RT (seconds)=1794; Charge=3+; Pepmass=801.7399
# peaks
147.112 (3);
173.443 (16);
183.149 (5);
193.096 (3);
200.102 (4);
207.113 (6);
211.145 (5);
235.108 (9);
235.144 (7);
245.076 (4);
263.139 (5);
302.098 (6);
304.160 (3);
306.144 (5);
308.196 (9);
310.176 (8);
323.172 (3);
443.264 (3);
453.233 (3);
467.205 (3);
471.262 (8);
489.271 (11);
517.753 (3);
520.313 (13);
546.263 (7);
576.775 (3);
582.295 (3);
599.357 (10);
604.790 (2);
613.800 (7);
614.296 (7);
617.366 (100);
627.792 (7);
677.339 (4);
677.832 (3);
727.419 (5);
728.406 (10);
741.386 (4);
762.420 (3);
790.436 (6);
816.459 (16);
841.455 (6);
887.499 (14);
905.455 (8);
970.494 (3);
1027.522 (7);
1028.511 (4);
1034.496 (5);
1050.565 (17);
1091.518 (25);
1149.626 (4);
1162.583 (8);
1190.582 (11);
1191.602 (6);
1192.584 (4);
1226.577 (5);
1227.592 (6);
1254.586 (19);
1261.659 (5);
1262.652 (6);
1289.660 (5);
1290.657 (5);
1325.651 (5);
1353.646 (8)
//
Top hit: YM(ox)RPLIDEGYVYAAQPPLYK (99%)
Formula: C113H167N25O31S
Calculated monoisotopic mass: 2402.1981 Da
Precursor mass error: -0.1 ppm
Bonds covered: 14 of 19
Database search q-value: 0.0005
Protein's organism: Clostridioides difficile
Measured neutral mass: 2402.198 Da
Stretches of unproven order: Y1-R3, P4-L5, A14-Q15, P17-L18
Annotated peaks: 147.11: y1, 183.15: internal PL-CO, 200.10: internal AQ, 207.11: internal YA-CO, 211.15: internal PL, 235.11: internal YA, 235.14: internal YV-CO, 245.08: internal DE, 263.14: internal YV, 302.10: internal DEG, 306.14: internal YAA, 308.20: internal PPL, 310.18: y2, 323.17: internal QPP, 453.23: b7(2+), 467.21: b3, 471.26: internal PPLY, 517.75: b8(2+), 520.31: y4, 546.26: b9(2+), 617.37: y5, 627.79: b10(2+), 677.34: b5, 728.41: y6-NH3, 790.44: b6, 816.46: y7, 841.46: b7-CH4SO, 887.50: y8, 905.46: b7, 970.49: b8-CH4SO, 1027.52: b9-CH4SO, 1034.50: b8, 1050.57: y9, 1091.52: b9, 1149.63: y10, 1190.58: b10-CH4SO, 1254.59: b10, 1289.66: b11-CH4SO, 1290.66: b11-CH4SO isotope, 1325.65: a11, 1353.65: b11

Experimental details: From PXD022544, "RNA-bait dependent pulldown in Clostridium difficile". The material is from Clostridioides difficile 630. Sample details: strain: 630; material: cell lysate; extract: RNA-bait pull-down eluate (streptavidin beads). Enzyme used for proteolysis: trypsin. MS/MS on Orbitrap Fusion, fragmentation by HCD.